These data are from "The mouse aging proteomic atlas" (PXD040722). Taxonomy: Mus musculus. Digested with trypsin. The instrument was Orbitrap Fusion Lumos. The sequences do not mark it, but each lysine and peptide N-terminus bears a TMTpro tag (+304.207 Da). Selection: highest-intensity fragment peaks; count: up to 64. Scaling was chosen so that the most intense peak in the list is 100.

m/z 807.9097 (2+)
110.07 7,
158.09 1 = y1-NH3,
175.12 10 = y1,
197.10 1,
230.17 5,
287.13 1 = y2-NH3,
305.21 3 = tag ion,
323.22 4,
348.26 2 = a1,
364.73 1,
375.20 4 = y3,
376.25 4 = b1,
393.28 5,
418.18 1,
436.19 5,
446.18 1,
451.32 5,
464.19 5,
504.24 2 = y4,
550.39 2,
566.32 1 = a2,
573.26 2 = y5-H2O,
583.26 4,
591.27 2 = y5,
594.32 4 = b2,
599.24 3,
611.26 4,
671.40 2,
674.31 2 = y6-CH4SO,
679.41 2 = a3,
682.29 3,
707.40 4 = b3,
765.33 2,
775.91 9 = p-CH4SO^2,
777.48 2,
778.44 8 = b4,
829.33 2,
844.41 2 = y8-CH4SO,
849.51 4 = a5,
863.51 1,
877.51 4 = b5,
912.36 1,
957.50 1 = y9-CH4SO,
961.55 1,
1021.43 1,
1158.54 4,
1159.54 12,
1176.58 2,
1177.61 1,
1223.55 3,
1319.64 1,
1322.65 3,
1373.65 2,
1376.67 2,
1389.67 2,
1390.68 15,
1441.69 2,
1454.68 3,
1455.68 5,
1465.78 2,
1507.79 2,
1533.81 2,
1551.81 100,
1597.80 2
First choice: AW(diox)IAVM(ox)SEAER (prob. 90%)
Molecular formula: C63[13C]7H112N16[15N]2O23S
Precursor error: +0.3 ppm
Matched intensity: 24%
Cleavages seen: 9 of 10
Organism: Mus musculus
Neutral mass: 1613.805 Da